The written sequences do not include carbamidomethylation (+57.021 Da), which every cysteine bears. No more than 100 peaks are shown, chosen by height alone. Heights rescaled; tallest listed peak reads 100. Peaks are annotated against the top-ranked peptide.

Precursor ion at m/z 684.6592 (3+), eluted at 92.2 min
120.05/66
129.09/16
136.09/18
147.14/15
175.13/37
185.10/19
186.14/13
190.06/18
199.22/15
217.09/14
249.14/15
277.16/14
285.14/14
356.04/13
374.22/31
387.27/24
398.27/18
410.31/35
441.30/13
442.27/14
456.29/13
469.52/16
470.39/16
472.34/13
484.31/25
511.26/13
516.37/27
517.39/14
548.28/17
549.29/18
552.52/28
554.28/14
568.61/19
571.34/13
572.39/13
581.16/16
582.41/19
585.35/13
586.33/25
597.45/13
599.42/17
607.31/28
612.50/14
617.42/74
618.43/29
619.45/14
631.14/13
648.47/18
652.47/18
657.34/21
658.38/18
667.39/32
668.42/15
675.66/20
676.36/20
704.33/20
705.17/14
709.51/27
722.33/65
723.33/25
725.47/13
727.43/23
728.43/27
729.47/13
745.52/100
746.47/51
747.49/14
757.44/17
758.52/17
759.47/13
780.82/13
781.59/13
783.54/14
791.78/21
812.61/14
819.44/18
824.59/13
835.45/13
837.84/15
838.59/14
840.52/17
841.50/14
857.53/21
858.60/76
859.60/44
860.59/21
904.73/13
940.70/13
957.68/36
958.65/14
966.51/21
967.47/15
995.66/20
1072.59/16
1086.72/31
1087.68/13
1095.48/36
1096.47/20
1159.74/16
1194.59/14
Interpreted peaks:
ion	m/z
y(1) +R	175.13
y(3) +IV	387.27
y(4) +E	516.37
y(5) +T	617.42
y(6) +Q	745.52
y(7) +L	858.60
y(8) +V	957.68
y(9) +E	1086.72
b(2) +M(+15.99)T	249.14
b(5) +DNE	607.31
b(6) +D	722.33
b(7) +P	819.44
b(7)++	410.31
b(8) +F	966.51
b(9) +E	1095.48
b(9)++	548.28
b(10) +V	1194.59
y(5)-H2O	599.42
y(6)-NH3	728.43
b(6)-H2O	704.33
y(5) M+1	618.43
b(6) M+1	723.33
y(6)-NH3 M+1	729.47
y(6) M+1	746.47
y(7) M+1	859.60
y(8) M+1	958.65
b(8) M+1	967.47
y(9) M+1	1087.68
b(9) M+1	1096.47
Matches:
- M(+15.99)TDNEDPFEVLQTEIVR (99%)
Modifications: oxidation on M1
Elemental formula: C87H138N22O33S
Error: +2.0 ppm
Bonds covered: 12 of 16
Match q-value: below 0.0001
Protein match: Uncharacterized protein (TGME49_260520, S8F4B9)
Location: 234-250
Measured neutral mass: 2050.956 Da
Order not shown by the fragments: M1-T2, D3-E5, I15-V16

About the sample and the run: Organism: Toxoplasma gondii. Proteolysis: trypsin. The mass spectrometer was Orbitrap Eclipse. The fragment scans are low resolution (about ±0.5 m/z).